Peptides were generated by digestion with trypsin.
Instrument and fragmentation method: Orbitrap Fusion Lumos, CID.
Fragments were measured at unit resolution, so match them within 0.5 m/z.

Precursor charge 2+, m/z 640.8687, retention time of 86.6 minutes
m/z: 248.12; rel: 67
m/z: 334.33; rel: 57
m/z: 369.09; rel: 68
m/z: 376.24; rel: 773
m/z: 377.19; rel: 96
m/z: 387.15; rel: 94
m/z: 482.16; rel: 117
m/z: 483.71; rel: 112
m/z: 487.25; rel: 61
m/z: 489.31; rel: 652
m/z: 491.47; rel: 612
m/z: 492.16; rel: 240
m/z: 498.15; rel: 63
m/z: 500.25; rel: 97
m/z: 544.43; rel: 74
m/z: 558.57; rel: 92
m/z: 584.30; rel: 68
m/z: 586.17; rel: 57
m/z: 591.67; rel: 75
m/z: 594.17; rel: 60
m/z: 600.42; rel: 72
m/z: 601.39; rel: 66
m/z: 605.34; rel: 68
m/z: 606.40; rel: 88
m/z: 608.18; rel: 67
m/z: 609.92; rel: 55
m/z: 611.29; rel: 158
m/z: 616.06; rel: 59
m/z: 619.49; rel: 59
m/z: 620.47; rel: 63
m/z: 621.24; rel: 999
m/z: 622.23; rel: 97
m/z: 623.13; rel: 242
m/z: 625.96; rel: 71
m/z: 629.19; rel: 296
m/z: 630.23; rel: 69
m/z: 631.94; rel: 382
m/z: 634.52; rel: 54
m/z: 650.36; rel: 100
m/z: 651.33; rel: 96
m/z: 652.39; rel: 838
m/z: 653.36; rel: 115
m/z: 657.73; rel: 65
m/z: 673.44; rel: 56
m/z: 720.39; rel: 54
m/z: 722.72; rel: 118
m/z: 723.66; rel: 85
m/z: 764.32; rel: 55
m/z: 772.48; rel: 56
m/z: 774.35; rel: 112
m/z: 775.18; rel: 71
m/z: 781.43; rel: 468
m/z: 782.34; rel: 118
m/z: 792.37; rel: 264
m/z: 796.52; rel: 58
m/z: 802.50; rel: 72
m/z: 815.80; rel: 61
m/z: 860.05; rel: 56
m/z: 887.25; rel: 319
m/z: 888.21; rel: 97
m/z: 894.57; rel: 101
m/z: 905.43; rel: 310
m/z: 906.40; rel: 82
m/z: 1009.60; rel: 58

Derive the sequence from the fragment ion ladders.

With a charge of 2+, the precursor at m/z 640.8687 amounts to 1279.723 Da as a neutral molecule.

The y series goes from the C-terminus, and its starting value is water plus a proton (19.018):
y1 376.24: +357.22 = K(+229.16)
y2 489.31: +113.07 = L/I
y3 652.39: +163.08 = Y
y4 781.43: +129.04 = E
y5 894.57: +113.14 = L/I
y6 1009.60: +115.03 = D
Delta (MH+ - last y): 271.13 = a gap that could be D + R

b-ion ladder, read starting at the N-terminus, from a single proton (1.007):
b(n) 387.15: +386.14 = an open gap
b(n) 500.25: +113.10 = L/I
b(n) 629.19: +128.94 = E
b(n) 792.37: +163.18 = Y
b(n) 905.43: +113.06 = L/I
Delta (MH+ - H2O - last b): 357.29 = K(+229.16)

Sequence with mass gaps: <271.13>DLEYLK(tmt). L is written for L/I.

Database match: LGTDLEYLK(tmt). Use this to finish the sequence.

LGT weighs 271.153, for the gap of 271.13.
Whole peptide: calculated 1279.723 Da, measured 1279.723.

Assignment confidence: 99%
Peak assignments: 369.09: b4-H2O; 376.24: y1; 377.19: y1 iso1; 387.15: b4; 482.16: b5-H2O; 489.31: y2; 500.25: b5; 584.30: y8 2+; 611.29: b6-H2O; 629.19: b6; 630.23: b6 iso1; 631.94: parent-H2O 2+; 652.39: y3; 653.36: y3 iso1; 774.35: b7-H2O; 775.18: b7-H2O iso1; 781.43: y4; 782.34: y4 iso1; 792.37: b7; 894.57: y5; 905.43: b8; 906.40: b8 iso1; 1009.60: y6